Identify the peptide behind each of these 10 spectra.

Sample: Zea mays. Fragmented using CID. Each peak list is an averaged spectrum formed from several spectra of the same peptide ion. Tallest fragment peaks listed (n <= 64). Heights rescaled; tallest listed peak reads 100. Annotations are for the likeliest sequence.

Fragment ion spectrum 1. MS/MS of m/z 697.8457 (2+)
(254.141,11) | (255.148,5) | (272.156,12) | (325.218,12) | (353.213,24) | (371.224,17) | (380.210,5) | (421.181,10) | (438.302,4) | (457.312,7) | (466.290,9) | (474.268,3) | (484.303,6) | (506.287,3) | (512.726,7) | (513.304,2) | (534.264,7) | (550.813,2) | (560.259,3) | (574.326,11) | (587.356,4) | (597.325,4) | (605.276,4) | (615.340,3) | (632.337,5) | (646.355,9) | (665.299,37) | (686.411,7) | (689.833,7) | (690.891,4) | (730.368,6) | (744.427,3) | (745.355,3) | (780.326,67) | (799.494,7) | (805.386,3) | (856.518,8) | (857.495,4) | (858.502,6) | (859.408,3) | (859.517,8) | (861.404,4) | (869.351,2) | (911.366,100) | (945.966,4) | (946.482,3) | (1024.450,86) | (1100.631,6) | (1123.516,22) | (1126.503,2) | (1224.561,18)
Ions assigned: 254.141 b(3)-H2O+ | 272.156 b(3)+ | 353.213 b(4)-H2O+ | 371.224 b(4)+ | 421.181 y(3)+ | 466.290 b(5)-H2O+ | 484.303 b(5)+ | 512.726 y(8)++ | 534.264 y(4)+ | 587.356 a(6)+ | 597.325 b(6)-H2O+ | 615.340 b(6)+ | 665.299 y(5)+ | 730.368 b(7)+ | 780.326 y(6)+ | 861.404 b(8)+ | 911.366 y(7)+ | 1024.450 y(8)+ | 1123.516 y(9)+ | 1224.561 y(10)+
Leading candidate: GITVLMDMLMDR (confidence 0.99)
Molecular formula: C58H103N15O18S3

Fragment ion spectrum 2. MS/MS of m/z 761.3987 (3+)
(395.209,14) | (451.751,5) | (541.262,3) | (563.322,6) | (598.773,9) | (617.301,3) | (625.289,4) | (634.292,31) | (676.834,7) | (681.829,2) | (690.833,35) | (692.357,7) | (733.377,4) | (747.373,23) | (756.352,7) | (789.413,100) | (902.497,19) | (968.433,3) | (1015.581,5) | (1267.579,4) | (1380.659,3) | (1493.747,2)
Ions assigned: 395.209 y(7)++ | 451.751 y(8)++ | 541.262 b(9)++ | 563.322 y(5)+ | 598.773 b(10)++ | 625.289 b(11)-H2O++ | 634.292 b(11)++ | 681.829 b(12)-H2O++ | 690.833 b(12)++ | 692.357 y(6)+ | 747.373 b(13)++ | 756.352 b(6)+ | 789.413 y(7)+ | 902.497 y(8)+ | 968.433 b(8)+ | 1015.581 y(9)+ | 1267.579 b(11)+ | 1380.659 b(12)+ | 1493.747 b(13)+
Leading candidate: FERPPEPDLDALLPEGFLAR (confidence 0.90)
Molecular formula: C105H160N26O31

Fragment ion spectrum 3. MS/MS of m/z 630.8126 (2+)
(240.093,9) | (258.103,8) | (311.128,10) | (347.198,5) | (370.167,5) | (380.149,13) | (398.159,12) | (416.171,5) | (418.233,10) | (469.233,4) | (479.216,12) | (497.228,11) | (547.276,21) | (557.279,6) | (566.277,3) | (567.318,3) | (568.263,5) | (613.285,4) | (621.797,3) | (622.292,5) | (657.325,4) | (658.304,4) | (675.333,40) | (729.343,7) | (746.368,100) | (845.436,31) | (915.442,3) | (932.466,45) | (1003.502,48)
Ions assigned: 240.093 b(2)-H2O+ | 258.103 b(2)+ | 311.128 b(3)-H2O+ | 347.198 y(3)+ | 398.159 b(4)-H2O+ | 416.171 b(4)+ | 418.233 y(4)+ | 497.228 b(5)-H2O+ | 547.276 y(5)+ | 557.279 y(11)-H2O++ | 566.277 y(11)++ | 568.263 b(6)-H2O+ | 621.797 parent-H2O++ | 622.292 parent-NH3++ | 657.325 y(6)-H2O+ | 658.304 y(6)-NH3+ | 675.333 y(6)+ | 729.343 y(7)-NH3+ | 746.368 y(7)+ | 845.436 y(8)+ | 915.442 y(9)-NH3+ | 932.466 y(9)+ | 1003.502 y(10)+
Leading candidate: EQASVAQEATAR (confidence 0.99)
Molecular formula: C50H85N17O21

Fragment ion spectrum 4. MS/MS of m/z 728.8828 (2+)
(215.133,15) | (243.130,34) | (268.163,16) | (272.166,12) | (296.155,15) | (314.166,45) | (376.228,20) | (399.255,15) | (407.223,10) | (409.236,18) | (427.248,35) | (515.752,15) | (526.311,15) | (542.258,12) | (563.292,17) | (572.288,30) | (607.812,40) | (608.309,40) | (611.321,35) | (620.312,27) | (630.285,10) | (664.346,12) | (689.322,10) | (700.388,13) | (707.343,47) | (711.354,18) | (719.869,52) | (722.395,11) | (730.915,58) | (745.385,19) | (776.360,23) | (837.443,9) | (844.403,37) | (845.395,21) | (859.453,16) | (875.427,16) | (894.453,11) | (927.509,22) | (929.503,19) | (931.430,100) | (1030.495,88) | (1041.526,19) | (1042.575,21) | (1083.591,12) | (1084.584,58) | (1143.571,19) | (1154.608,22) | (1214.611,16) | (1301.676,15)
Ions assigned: 215.133 a(2)+ | 243.130 b(2)+ | 296.155 b(3)-H2O+ | 314.166 b(3)+ | 399.255 a(4)+ | 409.236 b(4)-H2O+ | 427.248 b(4)+ | 515.752 y(9)++ | 526.311 b(5)+ | 563.292 y(4)+ | 572.288 y(10)++ | 607.812 y(11)++ | 608.309 y(11)++ M+1 | 620.312 y(5)+ | 664.346 y(12)++ | 689.322 y(6)-H2O+ | 707.343 y(6)+ | 719.869 parent-H2O++ | 837.443 b(8)+ | 844.403 y(7)+ | 845.395 y(7)+ M+1 | 894.453 b(9)+ | 931.430 y(8)+ | 1030.495 y(9)+ | 1041.526 b(10)+ | 1143.571 y(10)+ | 1154.608 b(11)+ | 1214.611 y(11)+ | 1301.676 b(12)+
Leading candidate: EIAIVSHSGFLFH (confidence 0.99)
Molecular formula: C69H101N17O18

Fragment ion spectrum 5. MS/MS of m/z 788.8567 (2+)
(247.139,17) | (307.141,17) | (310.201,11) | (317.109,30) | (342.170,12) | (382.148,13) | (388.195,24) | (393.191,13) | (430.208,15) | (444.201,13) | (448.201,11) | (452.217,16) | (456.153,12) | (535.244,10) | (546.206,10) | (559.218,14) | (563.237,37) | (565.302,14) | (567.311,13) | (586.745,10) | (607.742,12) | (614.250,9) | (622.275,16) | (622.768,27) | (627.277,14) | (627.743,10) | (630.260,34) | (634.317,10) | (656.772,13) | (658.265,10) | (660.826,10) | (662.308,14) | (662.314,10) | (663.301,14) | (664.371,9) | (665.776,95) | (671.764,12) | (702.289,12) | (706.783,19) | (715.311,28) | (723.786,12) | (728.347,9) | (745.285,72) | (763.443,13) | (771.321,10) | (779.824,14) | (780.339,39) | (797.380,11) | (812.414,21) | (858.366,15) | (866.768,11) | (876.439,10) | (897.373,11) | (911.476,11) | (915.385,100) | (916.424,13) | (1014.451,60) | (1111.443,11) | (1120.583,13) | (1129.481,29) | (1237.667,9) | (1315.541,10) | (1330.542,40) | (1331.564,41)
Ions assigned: 247.139 b(2)+ | 307.141 y(2)+ | 317.109 internal-SND | 430.208 b(4)-H2O+ | 444.201 y(3)+ | 448.201 b(4)+ | 535.244 a(5)+ | 546.206 b(5)-NH3+ | 559.218 y(4)+ | 563.237 b(5)+ | 622.275 y(11)++ | 627.277 b(12)-NH3++ | 630.260 y(5)+ | 634.317 a(6)+ | 656.772 y(12)-H2O++ | 662.314 b(6)+ | 665.776 y(12)++ | 702.289 b(7)-NH3+ | 706.783 b(13)-H2O++ | 715.311 y(13)++ | 745.285 y(6)+ | 779.824 parent-H2O++ | 780.339 parent-NH3++ | 858.366 y(7)+ | 897.373 y(8)-H2O+ | 915.385 y(8)+ | 1014.451 y(9)+ | 1111.443 y(10)-H2O+ | 1129.481 y(10)+ | 1330.542 y(12)+ | 1331.564 y(12)+ M+1
Leading candidate: FVSNDVGLDADHC[Carbamidomethyl]K (confidence 0.99)
Molecular formula: C66H101N19O24S

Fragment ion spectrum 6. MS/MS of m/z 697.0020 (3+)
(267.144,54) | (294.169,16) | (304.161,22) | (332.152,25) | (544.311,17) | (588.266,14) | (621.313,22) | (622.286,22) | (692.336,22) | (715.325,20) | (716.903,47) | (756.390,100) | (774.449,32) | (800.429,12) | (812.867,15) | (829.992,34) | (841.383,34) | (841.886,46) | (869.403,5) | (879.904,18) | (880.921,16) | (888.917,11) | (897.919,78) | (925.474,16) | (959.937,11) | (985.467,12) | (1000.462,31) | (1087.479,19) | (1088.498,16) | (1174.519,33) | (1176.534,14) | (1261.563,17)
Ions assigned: 267.144 a(2)+ | 294.169 y(2)+ | 544.311 y(4)+ | 622.286 y(11)-H2O++ | 715.325 b(6)+ | 756.390 y(6)+ | 812.867 y(14)++ | 841.383 y(15)++ | 841.886 y(15)++ M+1 | 888.917 y(16)-H2O++ | 897.919 y(16)++ | 1000.462 y(8)+ | 1087.479 y(9)+ | 1088.498 y(9)+ M+1 | 1174.519 y(10)+ | 1261.563 y(11)+
Leading candidate: FFLGSYLSSSEDPDIHFK (confidence 0.99)
Molecular formula: C98H137N21O30

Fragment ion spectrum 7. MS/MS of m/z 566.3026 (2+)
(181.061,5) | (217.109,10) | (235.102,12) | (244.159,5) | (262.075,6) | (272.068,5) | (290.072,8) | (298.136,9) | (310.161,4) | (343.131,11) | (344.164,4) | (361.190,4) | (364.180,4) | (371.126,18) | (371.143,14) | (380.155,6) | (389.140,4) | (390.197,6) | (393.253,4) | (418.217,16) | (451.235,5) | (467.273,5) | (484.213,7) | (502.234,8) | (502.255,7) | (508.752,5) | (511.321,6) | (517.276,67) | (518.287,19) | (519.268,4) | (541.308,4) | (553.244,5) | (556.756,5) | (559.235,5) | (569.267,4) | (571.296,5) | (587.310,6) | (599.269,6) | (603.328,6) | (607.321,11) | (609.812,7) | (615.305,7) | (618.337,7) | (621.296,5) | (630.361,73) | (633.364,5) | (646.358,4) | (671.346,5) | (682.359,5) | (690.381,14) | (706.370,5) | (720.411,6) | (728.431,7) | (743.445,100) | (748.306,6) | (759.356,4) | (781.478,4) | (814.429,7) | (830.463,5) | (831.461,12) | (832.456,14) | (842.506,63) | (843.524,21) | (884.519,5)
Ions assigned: 262.075 a(2)+ | 272.068 b(2)-H2O+ | 290.072 b(2)+ | 344.164 y(2)-NH3+ | 361.190 y(2)+ | 371.126 b(3)-H2O+ | 389.140 b(3)+ | 418.217 y(3)+ | 484.213 b(4)-H2O+ | 517.276 y(4)+ | 518.287 y(4)+ M+1 | 587.310 a(5)+ | 615.305 b(5)+ | 630.361 y(5)+ | 743.445 y(6)+ | 842.506 y(7)+
Leading candidate: EC[Carbamidomethyl]VLIVGWR (confidence 0.99)
Molecular formula: C51H82N14O13S

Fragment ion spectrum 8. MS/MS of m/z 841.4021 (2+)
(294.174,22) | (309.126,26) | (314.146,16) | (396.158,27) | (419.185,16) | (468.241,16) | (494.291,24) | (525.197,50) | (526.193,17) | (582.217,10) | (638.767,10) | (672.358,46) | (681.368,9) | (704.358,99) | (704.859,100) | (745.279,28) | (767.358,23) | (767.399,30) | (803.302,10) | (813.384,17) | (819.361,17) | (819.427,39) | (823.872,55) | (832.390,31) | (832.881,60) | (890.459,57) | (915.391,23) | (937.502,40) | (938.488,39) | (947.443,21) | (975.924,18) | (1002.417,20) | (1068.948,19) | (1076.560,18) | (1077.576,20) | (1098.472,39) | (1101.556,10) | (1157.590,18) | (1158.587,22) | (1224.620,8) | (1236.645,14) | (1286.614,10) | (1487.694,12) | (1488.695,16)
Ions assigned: 294.174 y(2)+ | 309.126 b(3)+ | 396.158 b(4)+ | 494.291 y(4)+ | 525.197 b(5)+ | 526.193 b(5)+ M+1 | 582.217 b(6)+ | 745.279 b(7)+ | 767.399 y(6)+ | 832.390 parent-H2O++ | 832.881 parent-NH3++ | 915.391 b(9)+ | 937.502 y(8)+ | 1002.417 b(10)+ | 1157.590 y(10)+ | 1158.587 y(10)+ M+1 | 1286.614 y(11)+ | 1487.694 y(13)+ | 1488.695 y(13)+ M+1
Leading candidate: GHNSEGYGLSWSIFK (confidence 0.99)
Molecular formula: C77H108N20O23

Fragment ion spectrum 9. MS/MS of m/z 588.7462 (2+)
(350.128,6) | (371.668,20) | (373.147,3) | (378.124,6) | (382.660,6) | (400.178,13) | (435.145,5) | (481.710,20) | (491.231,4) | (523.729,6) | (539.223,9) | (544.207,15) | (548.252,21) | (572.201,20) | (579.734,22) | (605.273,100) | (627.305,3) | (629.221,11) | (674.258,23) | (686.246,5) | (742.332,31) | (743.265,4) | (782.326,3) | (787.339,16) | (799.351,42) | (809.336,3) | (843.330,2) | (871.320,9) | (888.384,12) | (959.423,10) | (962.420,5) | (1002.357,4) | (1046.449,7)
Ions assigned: 350.128 a(3)+ | 371.668 y(7)++ | 378.124 b(3)+ | 400.178 y(8)++ | 435.145 b(4)+ | 481.710 y(9)++ | 491.231 y(4)+ | 539.223 y(10)++ | 544.207 a(5)+ | 548.252 y(5)+ | 572.201 b(5)+ | 579.734 parent-H2O++ | 605.273 y(6)+ | 629.221 b(6)+ | 686.246 b(7)+ | 742.332 y(7)+ | 743.265 b(8)+ | 782.326 y(8)-NH3+ | 799.351 y(8)+ | 843.330 a(9)+ | 871.320 b(9)+ | 962.420 y(9)+ | 1002.357 b(10)+
Leading candidate: [Acetyl]-GDYGHGGGQMR (confidence 0.99)
Molecular formula: C47H69N17O17S

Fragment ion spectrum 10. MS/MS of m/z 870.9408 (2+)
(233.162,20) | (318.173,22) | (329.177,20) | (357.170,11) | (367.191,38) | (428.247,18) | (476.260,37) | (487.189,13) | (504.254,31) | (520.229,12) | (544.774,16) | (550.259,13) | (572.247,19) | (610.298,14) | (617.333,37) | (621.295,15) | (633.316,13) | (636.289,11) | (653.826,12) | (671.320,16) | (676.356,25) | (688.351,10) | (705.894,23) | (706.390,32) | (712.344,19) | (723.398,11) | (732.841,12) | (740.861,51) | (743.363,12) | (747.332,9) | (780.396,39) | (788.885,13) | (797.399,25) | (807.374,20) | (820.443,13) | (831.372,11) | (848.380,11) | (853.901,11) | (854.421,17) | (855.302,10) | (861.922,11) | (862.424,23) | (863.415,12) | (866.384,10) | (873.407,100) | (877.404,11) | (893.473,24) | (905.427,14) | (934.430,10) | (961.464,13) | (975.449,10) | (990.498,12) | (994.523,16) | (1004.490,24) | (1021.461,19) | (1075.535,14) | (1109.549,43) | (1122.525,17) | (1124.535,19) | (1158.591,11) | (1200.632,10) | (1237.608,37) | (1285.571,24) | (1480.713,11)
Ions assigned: 233.162 a(2)+ | 318.173 b(3)+ | 367.191 y(3)+ | 476.260 a(4)+ | 487.189 internal-GWQD | 504.254 b(4)+ | 610.298 y(10)-H2O++ | 617.333 y(5)+ | 712.344 y(11)++ | 740.861 y(12)++ | 747.332 b(6)+ | 780.396 y(6)+ | 788.885 b(13)-H2O++ | 797.399 y(13)++ | 848.380 b(7)+ | 861.922 parent-H2O++ | 862.424 parent-NH3++ | 893.473 y(7)+ | 961.464 b(8)+ | 994.523 y(8)+ | 1109.549 y(9)+ | 1124.535 b(9)+ | 1237.608 b(10)+ | 1480.713 y(12)+
Leading candidate: FLGWQDTLYLHYGK (confidence 0.99)
Molecular formula: C85H117N19O21